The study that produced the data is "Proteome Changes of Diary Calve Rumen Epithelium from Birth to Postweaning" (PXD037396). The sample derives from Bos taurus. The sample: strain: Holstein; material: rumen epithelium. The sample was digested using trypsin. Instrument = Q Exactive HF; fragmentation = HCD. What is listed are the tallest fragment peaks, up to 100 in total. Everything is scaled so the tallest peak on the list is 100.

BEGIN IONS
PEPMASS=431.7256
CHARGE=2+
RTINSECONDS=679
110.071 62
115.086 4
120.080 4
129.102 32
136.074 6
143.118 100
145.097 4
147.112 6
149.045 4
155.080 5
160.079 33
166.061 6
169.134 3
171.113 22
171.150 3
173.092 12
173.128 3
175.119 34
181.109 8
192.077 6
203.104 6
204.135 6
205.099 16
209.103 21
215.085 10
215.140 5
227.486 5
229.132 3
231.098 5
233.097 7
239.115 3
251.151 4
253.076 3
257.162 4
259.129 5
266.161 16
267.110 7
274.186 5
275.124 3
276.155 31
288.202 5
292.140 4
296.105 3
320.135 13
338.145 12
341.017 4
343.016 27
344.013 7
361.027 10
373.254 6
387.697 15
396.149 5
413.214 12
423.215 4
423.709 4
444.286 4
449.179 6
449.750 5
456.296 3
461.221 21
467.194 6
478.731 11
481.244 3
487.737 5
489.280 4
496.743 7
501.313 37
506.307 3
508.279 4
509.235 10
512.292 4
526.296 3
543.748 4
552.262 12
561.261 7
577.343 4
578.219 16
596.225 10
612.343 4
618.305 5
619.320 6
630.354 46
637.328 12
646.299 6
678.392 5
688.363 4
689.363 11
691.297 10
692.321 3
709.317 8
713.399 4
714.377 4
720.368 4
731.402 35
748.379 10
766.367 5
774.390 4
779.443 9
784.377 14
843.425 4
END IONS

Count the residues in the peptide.
8 amino acid residues.

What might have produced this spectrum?
MTEGAVVR
How sure: 99%

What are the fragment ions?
[(175.12, "y1"), (205.10, "a2"), (215.09, "b2-H2O"), (233.10, "b2"), (257.16, "y2-NH3"), (274.19, "y2"), (373.25, "y3"), (423.22, "precursor-NH3 2+"), (444.29, "y4"), (501.31, "y5"), (612.34, "y6-H2O"), (630.35, "y6"), (713.40, "y7-H2O"), (714.38, "y7-NH3"), (731.40, "y7")]
Probably mixed in: AVAHHTTAAFIR (3+), giving b2 171.11, y2 288.20, y4 506.31, y5 577.34, y6 678.39, y7 779.44